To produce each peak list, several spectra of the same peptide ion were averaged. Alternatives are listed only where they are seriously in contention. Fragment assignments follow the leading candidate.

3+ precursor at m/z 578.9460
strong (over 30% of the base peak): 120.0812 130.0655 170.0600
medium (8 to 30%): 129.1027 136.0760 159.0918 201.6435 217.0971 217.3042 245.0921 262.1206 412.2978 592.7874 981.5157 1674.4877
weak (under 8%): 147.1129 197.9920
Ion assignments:
147.1129	y1
129.1027	y1-H2O
120.0812	imm(F)
136.0760	imm(Y)
159.0918	imm(W)
Likeliest peptide: F(+57.02)NWYVDGVEVHNAK
Assignment confidence: weak, 60%
Other contenders: something else - weak, 40%

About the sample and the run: Method used for fragmentation: HCD.